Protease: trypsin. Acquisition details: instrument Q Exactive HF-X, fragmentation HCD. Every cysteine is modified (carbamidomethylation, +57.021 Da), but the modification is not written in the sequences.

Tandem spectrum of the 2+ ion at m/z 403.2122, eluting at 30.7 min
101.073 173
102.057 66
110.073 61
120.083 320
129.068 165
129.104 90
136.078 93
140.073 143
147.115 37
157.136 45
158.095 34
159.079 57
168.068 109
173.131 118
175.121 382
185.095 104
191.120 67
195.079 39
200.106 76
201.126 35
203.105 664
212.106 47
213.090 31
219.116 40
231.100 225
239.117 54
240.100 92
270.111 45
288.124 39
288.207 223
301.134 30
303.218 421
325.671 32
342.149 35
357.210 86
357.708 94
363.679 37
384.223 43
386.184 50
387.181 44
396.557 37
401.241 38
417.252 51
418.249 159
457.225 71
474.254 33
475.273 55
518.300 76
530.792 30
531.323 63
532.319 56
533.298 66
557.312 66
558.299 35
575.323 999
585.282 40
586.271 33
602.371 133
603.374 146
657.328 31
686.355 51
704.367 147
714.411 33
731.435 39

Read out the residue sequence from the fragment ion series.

The 2+ precursor at m/z 403.2122 corresponds to a neutral mass of 804.410 Da.

Reading from the C-terminal end, the y series starts at water plus a proton (19.018):
y1 175.121: +156.103 = R
y2 288.207: +113.086 = L/I
y3 417.252: +129.045 = E
y4 518.300: +101.048 = T
y5 575.323: +57.023 = G
y6 704.367: +129.044 = E
Beyond the last y ion, up to the whole peptide (MH+): 101.05 = T

We read the b series from the N-terminus, starting from a proton (1.007):
b2 231.100: +230.093 = possibly E + T, or M + V
b3 288.124: +57.024 = G

TEGTELR is the matched peptide, and its calculated mass is 804.398 Da. The masses do not tell L from I, so that choice is not read from the ladders.

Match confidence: very high
Assigned peaks: imm. E 102.057, y1-17 158.095, int GT 159.079, y1 175.121, a2 203.105, b2-18 213.090, b2 231.100, b3-18 270.111, b3 288.124, y2 288.207, y3 417.252, y4 518.300, y5-18 557.312, y5-17 558.299, y5 575.323, y6-18 686.355, y6 704.367